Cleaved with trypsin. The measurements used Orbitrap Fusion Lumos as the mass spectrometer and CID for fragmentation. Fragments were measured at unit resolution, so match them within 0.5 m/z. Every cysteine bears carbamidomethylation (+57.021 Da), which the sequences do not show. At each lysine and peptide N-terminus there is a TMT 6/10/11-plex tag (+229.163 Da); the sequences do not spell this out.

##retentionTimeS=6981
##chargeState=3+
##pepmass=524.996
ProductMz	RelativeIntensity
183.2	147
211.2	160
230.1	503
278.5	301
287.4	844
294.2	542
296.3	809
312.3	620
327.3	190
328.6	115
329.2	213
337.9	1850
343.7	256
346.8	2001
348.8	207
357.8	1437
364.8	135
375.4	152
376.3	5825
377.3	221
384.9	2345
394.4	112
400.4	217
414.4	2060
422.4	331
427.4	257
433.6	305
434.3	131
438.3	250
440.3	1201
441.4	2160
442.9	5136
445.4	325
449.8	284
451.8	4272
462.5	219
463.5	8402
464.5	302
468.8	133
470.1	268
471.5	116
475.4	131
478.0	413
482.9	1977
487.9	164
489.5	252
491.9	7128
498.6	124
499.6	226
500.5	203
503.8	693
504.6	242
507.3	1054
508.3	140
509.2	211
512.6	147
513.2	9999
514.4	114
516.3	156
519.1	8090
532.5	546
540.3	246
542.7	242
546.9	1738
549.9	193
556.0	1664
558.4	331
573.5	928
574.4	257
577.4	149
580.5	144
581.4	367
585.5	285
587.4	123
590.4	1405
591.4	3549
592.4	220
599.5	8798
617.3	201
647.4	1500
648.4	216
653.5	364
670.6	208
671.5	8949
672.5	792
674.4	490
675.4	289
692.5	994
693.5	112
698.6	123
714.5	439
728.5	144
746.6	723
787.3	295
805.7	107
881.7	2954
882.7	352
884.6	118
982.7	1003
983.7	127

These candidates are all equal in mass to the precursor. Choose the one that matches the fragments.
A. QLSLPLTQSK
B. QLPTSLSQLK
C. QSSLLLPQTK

Candidate A, QLSLPLTQSK.

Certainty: 99%
Ions assigned: 296.3 is y3(2+), 346.8 is y4(2+), 376.3 is y1, 377.3 is y1 M+1, 384.9 is b5(2+), 441.4 is b6(2+), 442.9 is y6-H2O(2+), 445.4 is y2-H2O, 451.8 is y6(2+), 463.5 is y2, 464.5 is y2 M+1, 482.9 is b7-H2O(2+), 491.9 is b7(2+), 519.1 is p-H2O(3+), 546.9 is b8-H2O(2+), 556.0 is b8(2+), 558.4 is b3, 573.5 is y3-H2O, 590.4 is b9-H2O(2+), 591.4 is y3, 592.4 is y3 M+1, 599.5 is b9(2+), 653.5 is b4-H2O, 671.5 is b4, 672.5 is b4 M+1, 674.4 is y4-H2O, 692.5 is y4, 693.5 is y4 M+1, 881.7 is b6, 882.7 is b6 M+1, 982.7 is b7, 983.7 is b7 M+1